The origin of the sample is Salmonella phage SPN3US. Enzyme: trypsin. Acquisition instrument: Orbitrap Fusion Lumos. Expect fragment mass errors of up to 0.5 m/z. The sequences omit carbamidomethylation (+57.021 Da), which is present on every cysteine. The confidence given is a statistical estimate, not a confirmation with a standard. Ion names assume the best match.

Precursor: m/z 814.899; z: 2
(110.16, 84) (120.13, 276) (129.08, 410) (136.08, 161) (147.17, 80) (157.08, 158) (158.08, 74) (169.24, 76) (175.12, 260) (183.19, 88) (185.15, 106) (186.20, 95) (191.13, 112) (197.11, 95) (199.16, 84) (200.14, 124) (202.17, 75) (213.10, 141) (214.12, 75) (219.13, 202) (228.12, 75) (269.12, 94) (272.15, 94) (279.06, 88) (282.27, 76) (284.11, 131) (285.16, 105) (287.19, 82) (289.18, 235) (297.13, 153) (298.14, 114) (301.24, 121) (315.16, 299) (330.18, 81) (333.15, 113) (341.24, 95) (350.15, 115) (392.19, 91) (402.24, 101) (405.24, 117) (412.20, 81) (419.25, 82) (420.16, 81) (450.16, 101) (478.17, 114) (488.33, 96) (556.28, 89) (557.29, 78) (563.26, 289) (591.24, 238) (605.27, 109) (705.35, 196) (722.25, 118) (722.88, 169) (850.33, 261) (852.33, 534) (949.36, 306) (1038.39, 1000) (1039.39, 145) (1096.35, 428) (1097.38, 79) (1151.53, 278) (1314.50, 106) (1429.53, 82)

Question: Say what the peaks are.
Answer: Imm-F 120.13; Imm-Y 136.08; y1-18 157.08; y1 175.12; b2-17 183.19; b2 200.14; a3 287.19; b3-18 297.13; b3 315.16; y3 405.24; a4 450.16; b4 478.17; a5 563.26; y5 or b5 591.24; y6 705.35; y7 852.33; y8 1038.39; y8 13C 1039.39; y9 1151.53; y10 1314.50; y11 1429.53

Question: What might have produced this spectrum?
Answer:
1. KADYIWFNGEMVR - 99%

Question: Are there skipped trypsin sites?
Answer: 1 altogether: after K1.

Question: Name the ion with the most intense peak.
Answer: Ion y8 is the peak at m/z 1038.39: the last 8 residues (WFNGEMVR), charge 1+.